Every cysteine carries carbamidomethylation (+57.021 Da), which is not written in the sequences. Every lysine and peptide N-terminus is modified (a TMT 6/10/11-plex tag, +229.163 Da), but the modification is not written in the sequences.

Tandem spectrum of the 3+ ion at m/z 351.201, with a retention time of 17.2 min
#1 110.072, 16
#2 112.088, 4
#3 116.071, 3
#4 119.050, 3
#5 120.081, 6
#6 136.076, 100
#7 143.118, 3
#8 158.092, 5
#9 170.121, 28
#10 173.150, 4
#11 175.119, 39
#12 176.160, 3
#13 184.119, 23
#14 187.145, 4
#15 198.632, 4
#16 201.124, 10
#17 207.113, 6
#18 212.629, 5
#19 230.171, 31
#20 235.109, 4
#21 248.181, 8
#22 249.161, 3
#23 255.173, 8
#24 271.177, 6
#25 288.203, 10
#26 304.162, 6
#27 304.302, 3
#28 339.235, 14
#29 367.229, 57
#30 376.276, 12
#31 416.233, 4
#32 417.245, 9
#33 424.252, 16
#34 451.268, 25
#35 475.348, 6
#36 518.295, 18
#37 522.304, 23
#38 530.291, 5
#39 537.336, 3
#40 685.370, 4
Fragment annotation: 175.119 y1 +R; 685.370 y6; 367.229 b1 +H; 184.119 b1^2; 424.252 b2 +G; 212.629 b2^2; 537.336 b3 +L; 158.092 y1-NH3; 339.235 a1; 110.072 H immonium; 112.088 R-NH3 immonium; 230.171 intact tag
Candidate peptides:
#1 HGLQDPR (75%)

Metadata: Species sampled: Rattus norvegicus. The sample was digested using trypsin. Fragmentation was carried out by HCD, with Q Exactive HF as the instrument.